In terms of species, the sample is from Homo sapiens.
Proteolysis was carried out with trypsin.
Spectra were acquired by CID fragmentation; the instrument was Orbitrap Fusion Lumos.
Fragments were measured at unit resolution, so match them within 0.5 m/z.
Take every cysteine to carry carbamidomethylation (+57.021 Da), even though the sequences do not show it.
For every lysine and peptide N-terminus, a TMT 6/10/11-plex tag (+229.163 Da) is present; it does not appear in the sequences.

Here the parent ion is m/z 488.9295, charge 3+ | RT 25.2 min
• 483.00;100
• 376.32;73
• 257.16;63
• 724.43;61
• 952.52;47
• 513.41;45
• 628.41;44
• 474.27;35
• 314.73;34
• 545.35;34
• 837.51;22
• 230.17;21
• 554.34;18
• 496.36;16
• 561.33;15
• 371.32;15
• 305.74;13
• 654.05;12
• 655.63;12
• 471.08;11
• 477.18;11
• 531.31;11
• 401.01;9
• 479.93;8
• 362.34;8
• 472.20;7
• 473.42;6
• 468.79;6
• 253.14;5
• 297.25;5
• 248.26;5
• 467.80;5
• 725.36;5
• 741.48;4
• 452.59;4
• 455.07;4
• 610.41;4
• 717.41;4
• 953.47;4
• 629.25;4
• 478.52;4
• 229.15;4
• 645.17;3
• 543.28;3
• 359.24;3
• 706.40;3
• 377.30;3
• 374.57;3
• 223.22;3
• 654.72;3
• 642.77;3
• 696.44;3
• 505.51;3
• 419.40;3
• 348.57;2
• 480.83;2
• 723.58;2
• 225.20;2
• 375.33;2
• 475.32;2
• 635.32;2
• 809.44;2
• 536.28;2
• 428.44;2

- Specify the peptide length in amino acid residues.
  Number of residues: 8.

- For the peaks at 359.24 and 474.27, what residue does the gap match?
  Subtraction gives 115.03, which matches the residue mass of aspartate (D) (115.03).

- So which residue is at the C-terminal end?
  K, that is, lysine.

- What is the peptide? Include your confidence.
  EDSYIDHK
Match confidence: confident
Alternative assignments: -

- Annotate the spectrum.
  376.32: y1, 513.41: y2, 257.16: y2(2+), 628.41: y3, 314.73: y3(2+), 741.48: y4, 371.32: y4(2+), 359.24: b1, 474.27: b2, 561.33: b3, 724.43: b4, 837.51: b5, 419.40: b5(2+), 952.52: b6, 477.18: b6(2+), 545.35: b7(2+), 610.41: y3-H2O, 543.28: b3-H2O, 706.40: b4-H2O, 496.36: y6(2+) or y2-NH3, 483.00: parent-H2O(3+), 377.30: y1 isotope, 475.32: b2 isotope, 629.25: y3 isotope, 725.36: b4 isotope, 953.47: b6 isotope

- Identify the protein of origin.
  ZZ-type zinc finger-containing protein 3 (ZZZ3, Q8IYH5), residues 258 to 265.

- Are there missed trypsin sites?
  There are none.

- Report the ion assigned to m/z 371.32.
  What appears at m/z 371.32 is y4(2+), namely the last 4 residues (IDHK), charge 2+.

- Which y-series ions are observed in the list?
  y1, y2, y3 and y4.